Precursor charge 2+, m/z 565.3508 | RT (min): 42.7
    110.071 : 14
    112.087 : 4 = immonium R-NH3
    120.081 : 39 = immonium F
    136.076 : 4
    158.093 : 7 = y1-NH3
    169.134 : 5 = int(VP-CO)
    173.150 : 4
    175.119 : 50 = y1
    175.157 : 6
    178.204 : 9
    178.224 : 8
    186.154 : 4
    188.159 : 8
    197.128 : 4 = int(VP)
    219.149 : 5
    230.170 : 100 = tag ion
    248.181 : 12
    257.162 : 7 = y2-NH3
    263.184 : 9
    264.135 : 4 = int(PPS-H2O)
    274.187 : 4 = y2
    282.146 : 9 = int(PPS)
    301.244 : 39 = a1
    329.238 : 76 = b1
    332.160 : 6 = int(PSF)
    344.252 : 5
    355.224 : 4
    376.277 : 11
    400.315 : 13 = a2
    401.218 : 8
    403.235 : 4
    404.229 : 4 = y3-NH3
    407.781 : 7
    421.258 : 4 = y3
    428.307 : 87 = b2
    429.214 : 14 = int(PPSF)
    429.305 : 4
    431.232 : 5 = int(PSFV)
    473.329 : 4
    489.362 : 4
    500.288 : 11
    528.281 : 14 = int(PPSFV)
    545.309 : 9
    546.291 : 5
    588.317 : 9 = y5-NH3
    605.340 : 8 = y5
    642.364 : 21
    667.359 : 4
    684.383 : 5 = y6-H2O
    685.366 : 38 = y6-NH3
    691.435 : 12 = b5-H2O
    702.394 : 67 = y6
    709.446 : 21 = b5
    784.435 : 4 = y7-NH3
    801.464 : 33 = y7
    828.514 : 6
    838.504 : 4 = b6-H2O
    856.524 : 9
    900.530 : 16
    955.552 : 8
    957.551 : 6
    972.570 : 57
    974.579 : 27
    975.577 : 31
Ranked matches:
#1 [+229.1629]-VVPPSFVR (0.99)
Calculated mass: 1128.6858 Da
Error: +1.1 ppm
Backbone bonds with an ion: 6 of 7
Organism: Mus musculus
Neutral mass: 1128.687 Da
Order not fixed by the main ion series: P4-S5

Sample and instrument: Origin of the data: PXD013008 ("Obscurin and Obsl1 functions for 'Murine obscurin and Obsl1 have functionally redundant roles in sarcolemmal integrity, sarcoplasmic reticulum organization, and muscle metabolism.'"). The sample derives from Mus musculus. Sample details: run type: fraction series; material: soleus muscle. The proteins were cleaved with trypsin. Fragmentation was carried out by HCD, with LTQ Orbitrap Elite as the instrument.